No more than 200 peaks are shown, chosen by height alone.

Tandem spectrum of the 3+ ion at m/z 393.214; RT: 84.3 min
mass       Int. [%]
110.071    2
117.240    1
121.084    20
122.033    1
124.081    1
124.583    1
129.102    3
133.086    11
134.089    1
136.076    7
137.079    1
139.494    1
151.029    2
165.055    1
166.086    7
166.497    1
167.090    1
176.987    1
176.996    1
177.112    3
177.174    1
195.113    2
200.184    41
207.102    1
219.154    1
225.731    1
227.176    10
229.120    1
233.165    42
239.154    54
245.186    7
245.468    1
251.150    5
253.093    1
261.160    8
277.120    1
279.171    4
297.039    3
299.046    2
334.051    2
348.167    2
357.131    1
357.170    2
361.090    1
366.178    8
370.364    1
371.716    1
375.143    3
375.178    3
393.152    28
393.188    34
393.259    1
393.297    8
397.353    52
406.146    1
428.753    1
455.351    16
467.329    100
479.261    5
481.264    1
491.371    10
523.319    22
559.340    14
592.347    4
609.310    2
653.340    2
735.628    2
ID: IHDLLKYEF
Probability correct: 90%
Modified residues: none
Molecular formula: C57H84N12O15
Monoisotopic mass: 1176.6179 Da
Share of listed intensity explained: 7%
Bond coverage: 5 of 8
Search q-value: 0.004
Protein match: Ubiquitin-fold modifier-conjugating enzyme 1 (UFC1, Q9Y3C8)
Taxon: Homo sapiens
Observed mass: 1176.620 Da
Interpreted peaks:
110.071  imm(H)
136.076  imm(Y)
137.079  imm(Y) M+1
166.086  y1
167.090  y1 M+1
251.150  b2
277.120  y2-H2O
348.167  b3-H2O
366.178  b3
479.261  b4
592.347  b5

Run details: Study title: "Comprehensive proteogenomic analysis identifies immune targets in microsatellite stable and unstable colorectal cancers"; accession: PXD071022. The sample under study is from Homo sapiens. Sample details: material: primary tumor tissue (colon); clinical group: colorectal adenocarcinoma; extract: HLA class I peptides (W6/32 immunoprecipitation). No enzymatic digestion preceded the measurement of these peptides. Source instrument: Orbitrap Ascend.